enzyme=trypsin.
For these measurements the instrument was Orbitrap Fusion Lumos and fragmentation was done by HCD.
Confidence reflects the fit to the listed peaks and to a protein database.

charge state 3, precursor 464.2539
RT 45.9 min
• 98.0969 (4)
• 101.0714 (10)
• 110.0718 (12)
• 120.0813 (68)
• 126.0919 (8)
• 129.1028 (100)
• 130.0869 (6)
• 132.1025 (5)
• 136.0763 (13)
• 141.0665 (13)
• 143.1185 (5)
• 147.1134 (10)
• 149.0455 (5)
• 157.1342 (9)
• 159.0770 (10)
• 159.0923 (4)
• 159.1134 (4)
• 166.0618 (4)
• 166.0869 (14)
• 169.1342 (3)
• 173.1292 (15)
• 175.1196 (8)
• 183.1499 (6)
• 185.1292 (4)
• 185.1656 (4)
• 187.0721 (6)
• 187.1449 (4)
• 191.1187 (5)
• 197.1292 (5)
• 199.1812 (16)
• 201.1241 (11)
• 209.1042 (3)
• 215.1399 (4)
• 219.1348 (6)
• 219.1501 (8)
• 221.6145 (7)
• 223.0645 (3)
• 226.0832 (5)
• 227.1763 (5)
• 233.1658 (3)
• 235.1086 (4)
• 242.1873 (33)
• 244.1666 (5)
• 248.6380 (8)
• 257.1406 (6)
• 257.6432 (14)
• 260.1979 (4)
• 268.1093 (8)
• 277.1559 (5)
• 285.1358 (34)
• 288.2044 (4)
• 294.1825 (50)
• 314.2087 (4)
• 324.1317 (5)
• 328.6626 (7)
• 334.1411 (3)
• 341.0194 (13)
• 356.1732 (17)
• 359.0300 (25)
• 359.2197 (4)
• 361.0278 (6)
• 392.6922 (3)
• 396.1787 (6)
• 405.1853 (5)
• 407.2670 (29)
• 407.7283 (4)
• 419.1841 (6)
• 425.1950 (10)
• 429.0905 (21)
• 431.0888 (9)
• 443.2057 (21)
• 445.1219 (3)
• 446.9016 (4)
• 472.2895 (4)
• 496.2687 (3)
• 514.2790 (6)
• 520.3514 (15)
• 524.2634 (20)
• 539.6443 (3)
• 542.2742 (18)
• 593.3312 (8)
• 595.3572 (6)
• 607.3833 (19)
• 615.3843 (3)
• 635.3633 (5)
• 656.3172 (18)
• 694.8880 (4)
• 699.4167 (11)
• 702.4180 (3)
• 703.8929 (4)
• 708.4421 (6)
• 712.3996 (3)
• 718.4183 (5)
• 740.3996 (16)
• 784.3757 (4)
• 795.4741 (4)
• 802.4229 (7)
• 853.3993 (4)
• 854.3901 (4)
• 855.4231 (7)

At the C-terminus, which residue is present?
It is phenylalanine (F).

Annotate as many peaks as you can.
Q immonium 101.0714, H immonium 110.0718, F immonium 120.0813, y1 166.0869, a2 257.1406, y2-NH3 277.1559, b2 285.1358, y2 294.1825, internal-SIL 314.2087, b6^2 328.6626, b3 356.1732, y6-H2O^2 359.2197, b7^2 392.6922, y3 407.2670, b4-H2O 425.1950, b4 443.2057, a5 514.2790, y4 520.3514, b5-H2O 524.2634, b5 542.2742, y5 607.3833, b6 656.3172, y6-NH3 718.4183, b7 784.3757, b8-H2O 853.3993, b8-NH3 854.3901

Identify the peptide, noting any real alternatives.
FHASVNQSILKF
Chance of being right: 99%

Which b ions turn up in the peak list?
b2, b3, b4, b5, b6 and b7.

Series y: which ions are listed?
y1, y2, y3, y4 and y5.

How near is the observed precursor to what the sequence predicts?
By calculation the m/z is 464.2541, which means an error of -0.4 ppm.

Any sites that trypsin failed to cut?
Missed cleavage count: 1; located after K11.